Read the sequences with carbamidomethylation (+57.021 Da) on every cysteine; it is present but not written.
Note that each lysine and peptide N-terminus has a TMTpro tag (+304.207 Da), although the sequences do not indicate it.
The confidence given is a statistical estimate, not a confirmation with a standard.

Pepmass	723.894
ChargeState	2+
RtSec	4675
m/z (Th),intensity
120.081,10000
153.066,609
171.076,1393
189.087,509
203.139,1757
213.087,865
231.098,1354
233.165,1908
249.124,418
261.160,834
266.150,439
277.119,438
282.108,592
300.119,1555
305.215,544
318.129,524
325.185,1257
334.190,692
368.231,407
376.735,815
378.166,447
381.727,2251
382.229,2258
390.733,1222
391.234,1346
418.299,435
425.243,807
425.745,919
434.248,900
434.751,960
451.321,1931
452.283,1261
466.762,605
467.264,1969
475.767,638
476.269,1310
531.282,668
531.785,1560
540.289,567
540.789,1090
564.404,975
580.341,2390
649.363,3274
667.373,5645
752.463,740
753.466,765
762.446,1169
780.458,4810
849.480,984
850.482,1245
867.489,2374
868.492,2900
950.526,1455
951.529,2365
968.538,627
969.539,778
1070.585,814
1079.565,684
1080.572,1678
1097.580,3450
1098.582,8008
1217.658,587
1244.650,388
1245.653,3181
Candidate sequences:
* FQSISTEFLA (near certain, 99%)
Formula: C61[13C]7H104N12[15N]2O20
Theoretical neutral mass: 1445.7727 Da
Explained intensity: 51%
Cleavages seen: 8 of 9
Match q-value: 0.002
Protein's organism: Mus musculus
Peptide ends: one end was not made by the enzyme
Explained peaks: immonium F 120.081; internal ST-H2O 171.076; internal ST 189.087; y2 203.139; internal TE-H2O 213.087; internal TE 231.098; internal FL-CO 233.165; internal EF-CO 249.124; internal FL 261.160; internal EF 277.119; internal STE-H2O 300.119; intact tag 305.215; internal STE 318.129; internal TEF 378.166; b1 452.283; b2 580.341; b3-H2O 649.363; b3 667.373; a4 752.463; b4-H2O 762.446; b4 780.458; b5-H2O 849.480; b5 867.489; b6-H2O 950.526; b6 968.538; b7-H2O 1079.565; b7 1097.580; b8 1244.650

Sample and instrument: The sample was taken from Mus musculus. Proteolysis was carried out with trypsin. MS/MS fragmentation: HCD.